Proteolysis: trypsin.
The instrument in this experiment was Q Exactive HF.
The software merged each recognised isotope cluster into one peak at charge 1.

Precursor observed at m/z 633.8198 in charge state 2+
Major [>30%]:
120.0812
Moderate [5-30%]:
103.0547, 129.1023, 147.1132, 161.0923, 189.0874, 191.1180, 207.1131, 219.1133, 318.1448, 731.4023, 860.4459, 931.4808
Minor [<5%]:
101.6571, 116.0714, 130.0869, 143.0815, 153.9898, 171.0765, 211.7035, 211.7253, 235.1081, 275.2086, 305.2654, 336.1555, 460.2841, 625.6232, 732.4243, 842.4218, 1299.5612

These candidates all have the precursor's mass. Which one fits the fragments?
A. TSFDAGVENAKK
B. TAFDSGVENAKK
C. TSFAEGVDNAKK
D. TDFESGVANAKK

Final answer: C, TSFAEGVDNAKK. b and y ions that find a matching peak: 6 for A, 3 for B, 8 for C and 3 for D.

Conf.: very strong, 99%
Assignments: 147.1132 (y1), 275.2086 (y2), 460.2841 (y4), 731.4023 (y7), 860.4459 (y8), 931.4808 (y9), 189.0874 (b2), 336.1555 (b3), 129.1023 (y1-H2O), 130.0869 (y1-NH3), 842.4218 (y8-H2O), 171.0765 (b2-H2O), 318.1448 (b3-H2O), 161.0923 (a2), 191.1180 (internal-FA-CO), 207.1131 (internal-SF-CO), 219.1133 (internal-FA), 235.1081 (internal-SF), 120.0812 (immonium F)